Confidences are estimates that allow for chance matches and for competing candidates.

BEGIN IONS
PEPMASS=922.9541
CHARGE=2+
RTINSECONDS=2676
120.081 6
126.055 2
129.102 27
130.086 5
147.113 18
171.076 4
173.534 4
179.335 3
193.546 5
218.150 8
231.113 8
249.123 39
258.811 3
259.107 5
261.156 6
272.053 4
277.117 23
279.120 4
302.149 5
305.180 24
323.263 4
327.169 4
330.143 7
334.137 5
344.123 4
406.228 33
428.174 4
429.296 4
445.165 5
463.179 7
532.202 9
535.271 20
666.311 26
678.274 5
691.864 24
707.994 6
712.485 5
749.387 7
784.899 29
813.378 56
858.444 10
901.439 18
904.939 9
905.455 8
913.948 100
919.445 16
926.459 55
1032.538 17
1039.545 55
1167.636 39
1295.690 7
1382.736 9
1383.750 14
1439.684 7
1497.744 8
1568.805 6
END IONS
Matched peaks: 147.11 y1, 218.15 y2, 305.18 y3, 406.23 y4, 535.27 y5, 666.31 y6, 813.38 y7, 926.46 y8, 1039.55 y9, 1167.64 y10, 1295.69 y11, 1382.74 y12, 691.86 y12 2+, 1497.74 y13, 749.39 y13 2+, 1568.81 y14, 784.90 y14 2+, 858.44 y15 2+, 277.12 b2, 463.18 b4, 678.27 b6, 919.45 b8, 1032.54 b9, 1439.68 b12, 129.10 y1-H2O, 130.09 y1-NH3, 259.11 b2-H2O, 330.14 b3-H2O, 445.17 b4-H2O, 532.20 b5-H2O, 901.44 b8-H2O, 249.12 a2, 913.95 p-H2O 2+, 334.14 int FAD, 120.08 immonium F, 1383.75 y12 M+1
Possible peptides:
1) EFADSQKLLFMETSAK	secure, 99%
Modified residues: none
Chemical formula: C82H129N19O27S
Precursor mass error: -4.9 ppm
Intensity explained: 88%
Backbone bonds with an ion: 15 of 15
From protein: Ras-related protein Rab-17 (RAB17, Q9H0T7)
Protein's organism: Homo sapiens
Neutral mass: 1843.894 Da

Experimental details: The sample material stems from Homo sapiens. The enzyme used for digestion was trypsin. MS/MS fragmentation: HCD.